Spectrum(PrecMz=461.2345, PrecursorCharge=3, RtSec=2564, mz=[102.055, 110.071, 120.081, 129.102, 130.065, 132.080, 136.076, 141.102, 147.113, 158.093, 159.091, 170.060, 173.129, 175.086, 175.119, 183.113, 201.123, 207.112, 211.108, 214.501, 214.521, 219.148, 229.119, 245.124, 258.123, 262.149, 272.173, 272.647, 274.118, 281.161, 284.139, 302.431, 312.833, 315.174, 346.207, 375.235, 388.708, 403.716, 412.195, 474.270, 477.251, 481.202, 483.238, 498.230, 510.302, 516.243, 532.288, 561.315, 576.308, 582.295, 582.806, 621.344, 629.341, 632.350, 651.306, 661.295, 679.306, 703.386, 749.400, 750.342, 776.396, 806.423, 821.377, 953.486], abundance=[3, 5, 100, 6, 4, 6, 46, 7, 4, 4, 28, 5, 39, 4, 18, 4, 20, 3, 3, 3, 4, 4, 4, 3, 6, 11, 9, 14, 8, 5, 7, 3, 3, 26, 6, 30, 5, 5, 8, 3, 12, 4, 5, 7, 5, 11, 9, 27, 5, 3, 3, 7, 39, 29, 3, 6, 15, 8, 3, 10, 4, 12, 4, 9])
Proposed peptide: KAD(+57.02)GSYAAWLSR
Confidence: 50%
Other candidates: K(+57.02)ADGSYAAWLSR [15%]
Precursor neutral mass: 1380.682 Da
Annotation, assuming the first: 175.119 [y1], 262.149 [y2], 375.235 [y3], 561.315 [y4], 281.161 [y4(2+)], 632.350 [y5], 703.386 [y6], 953.486 [y8], 477.251 [y8(2+)], 516.243 [b5], 679.306 [b6], 750.342 [b7], 821.377 [b8], 158.093 [y1-NH3], 245.124 [y2-NH3], 272.647 [y4-NH3(2+)], 183.113 [b2-NH3], 498.230 [b5-H2O], 661.295 [b6-H2O], 651.306 [a6], 173.129 [int LS-CO], 201.123 [int LS], 258.123 [int AW], 136.076 [immonium Y], 159.091 [immonium W]

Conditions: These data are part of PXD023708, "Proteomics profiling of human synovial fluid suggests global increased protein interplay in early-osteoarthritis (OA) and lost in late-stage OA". The sample was taken from Homo sapiens. Recorded for this sample: material: synovial fluid; clinical group: knee osteoarthritis. Proteolytic enzyme: trypsin. The spectra come from Q Exactive HF-X, and fragmentation was by HCD.